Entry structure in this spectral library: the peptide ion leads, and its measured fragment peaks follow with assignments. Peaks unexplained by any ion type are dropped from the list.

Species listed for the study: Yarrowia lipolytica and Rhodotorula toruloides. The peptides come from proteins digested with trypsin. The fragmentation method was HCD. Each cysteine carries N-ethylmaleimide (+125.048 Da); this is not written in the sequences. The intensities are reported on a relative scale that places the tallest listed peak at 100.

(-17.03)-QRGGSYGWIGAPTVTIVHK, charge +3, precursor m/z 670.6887
159.090: 29 [Imm-W] | 171.113: 6 [IG internal] | 266.161: 6 [y2-18] | 284.172: 7 [y2] | 438.192: 20 [b8^2] |
447.772: 60 [y8^2] | 494.735: 16 [b9^2] | 512.309: 6 [PTVTI internal] | 523.246: 27 [b10^2] | 597.374: 9 [y5] |
632.272: 10 [b6] | 689.300: 41 [b7] | 696.437: 9 [y6] | 875.378: 75 [b8] | 894.539: 100 [y8] |
988.457: 11 [b9] | 1022.597: 66 [y10] | 1045.487: 33 [b10] | 1116.522: 36 [b11] | 1135.677: 7 [y11]
Est. probability: 99%

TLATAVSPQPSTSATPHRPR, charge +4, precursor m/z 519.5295
173.091: 2 [AT internal] | 185.091: 2 [SP internal] | 187.107: 2 [VS internal] | 187.143: 13 [a2] | 198.123: 2 [PQ-28 internal] |
215.138: 5 [b2] | 226.117: 13 [PQ internal] | 313.150: 3 [SPQ internal] | 402.881: 7 [y11^3] | 440.249: 2 [b5-18] |
458.261: 2 [b5] | 461.252: 3 [y8^2] | 477.919: 8 [y13^3] | 506.932: 1 [y14^3] | 511.777: 5 [y9^2] |
539.319: 3 [b6-18] | 555.295: 9 [y10^2] | 557.336: 1 [b6] | 594.813: 4 [y11-18^2] | 595.306: 2 [y11-17^2] |
603.820: 100 [y11^2] | 626.353: 4 [b7-18] | 644.362: 2 [b7] | 659.335: 8 [y12-17^2] | 667.848: 4 [y12^2] |
707.860: 2 [y13-17^2] | 716.375: 12 [y13^2] | 759.892: 13 [y14^2] | 809.424: 3 [y15^2] | 844.947: 2 [y16^2]
Est. probability: 99%

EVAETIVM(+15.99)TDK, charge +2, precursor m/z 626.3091
129.102: 9 [y1-18] | 147.112: 12 [y1] | 173.092: 9 [AE-28 internal] | 201.087: 36 [AE internal] | 201.123: 100 [a2] |
211.108: 17 [b2-18] | 229.118: 30 [b2] | 262.141: 8 [y2] | 282.145: 24 [b3-18] | 284.125: 10 [AET-18 internal] |
300.154: 11 [b3] | 302.135: 9 [AET internal] | 363.188: 16 [y3] | 411.186: 7 [b4-18] | 446.225: 9 [y4-64] |
503.250: 13 [y9-18^2] | 510.224: 38 [y4] | 512.238: 17 [b5-18] | 545.294: 13 [y5-64] | 609.293: 64 [y5] |
617.308: 5 [p-18^2] | 658.380: 9 [y6-64] | 722.376: 37 [y6] | 759.422: 24 [y7-64] | 823.423: 89 [y7] |
888.464: 8 [y8-64] | 934.451: 10 [y8-18] | 952.466: 38 [y8] | 959.504: 28 [y9-64] | 1005.499: 6 [y9-18] |
1023.502: 91 [y9]
Est. probability: 99%